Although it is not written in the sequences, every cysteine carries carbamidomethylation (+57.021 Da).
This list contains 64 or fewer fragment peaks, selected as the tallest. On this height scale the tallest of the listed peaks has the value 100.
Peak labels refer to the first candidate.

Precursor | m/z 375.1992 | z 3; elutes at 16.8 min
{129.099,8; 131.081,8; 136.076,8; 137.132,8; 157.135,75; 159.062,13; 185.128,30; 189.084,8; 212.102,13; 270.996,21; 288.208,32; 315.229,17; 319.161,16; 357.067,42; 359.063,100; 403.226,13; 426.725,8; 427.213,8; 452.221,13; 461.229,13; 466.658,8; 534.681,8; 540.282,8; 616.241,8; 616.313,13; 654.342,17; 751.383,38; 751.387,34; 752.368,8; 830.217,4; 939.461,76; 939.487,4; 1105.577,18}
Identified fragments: {"939.461": "y8", "157.135": "a2", "751.383": "y6", "288.208": "y2", "185.128": "b2", "654.342": "y5", "319.161": "y5-NH3 2+", "212.102": "int(PN)", "403.226": "y3", "461.229": "y8-H2O 2+", "426.725": "y7 2+", "540.282": "y4"}
Proposed sequence: ALSTPNHDIR, 99%
Chemical formula: C47H78N16O16
Explained intensity: 48%
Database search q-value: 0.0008
From protein: Coatomer subunit beta (LOC101503982, A0A1S2YNP0)
Organism: Cicer arietinum

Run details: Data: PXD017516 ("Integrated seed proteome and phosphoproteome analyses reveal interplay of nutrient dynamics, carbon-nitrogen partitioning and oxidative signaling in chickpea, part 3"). Derived from Cicer arietinum. The digest was prepared with trypsin. Instrument used: TripleTOF 6600.